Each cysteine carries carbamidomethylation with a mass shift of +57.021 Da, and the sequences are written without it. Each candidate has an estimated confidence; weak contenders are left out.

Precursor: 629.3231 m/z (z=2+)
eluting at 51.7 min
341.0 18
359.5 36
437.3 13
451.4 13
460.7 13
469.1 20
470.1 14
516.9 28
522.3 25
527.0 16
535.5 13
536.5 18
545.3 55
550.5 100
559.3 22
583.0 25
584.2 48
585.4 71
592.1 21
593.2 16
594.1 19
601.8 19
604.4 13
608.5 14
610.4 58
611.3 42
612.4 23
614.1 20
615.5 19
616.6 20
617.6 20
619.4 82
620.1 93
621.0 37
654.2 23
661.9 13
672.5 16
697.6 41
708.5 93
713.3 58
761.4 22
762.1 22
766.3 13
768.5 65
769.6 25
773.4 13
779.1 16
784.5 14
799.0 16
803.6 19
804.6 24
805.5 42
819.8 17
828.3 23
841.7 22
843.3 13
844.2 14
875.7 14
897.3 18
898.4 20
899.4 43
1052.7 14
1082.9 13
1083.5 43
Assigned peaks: y3 +ALR at 359.5 | y4 +W at 545.3 | y5 +Y at 708.5 | y8^2 +PNL at 516.9 | b4 at 437.3 | b5 +L at 550.5 | b6 +Y at 713.3 | b7 +W at 899.4 | b9 +AL at 1083.5 | p-H2O^2 at 620.1
Assignment: (pyro)-QNPNLYWALR, 99%
Modified residues: cyclisation to pyroglutamate on the N-terminus
Elemental formula: C59H84N16O15
Theoretical neutral mass: 1256.6302 Da
Explained intensity: 30%
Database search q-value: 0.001
Measured neutral mass: 1256.632 Da

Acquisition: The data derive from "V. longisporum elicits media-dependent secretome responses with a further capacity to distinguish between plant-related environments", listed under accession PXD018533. The biological source of the sample is Verticillium longisporum. The sample: strain: Vl43; material: culture supernatant (exoproteome); medium: simulated xylem medium; time: 4 days in test medium after 4 days pre-culture. The sample was digested using trypsin. Setup: LTQ Orbitrap Velos, CID. Fragment tolerance: 0.5 m/z.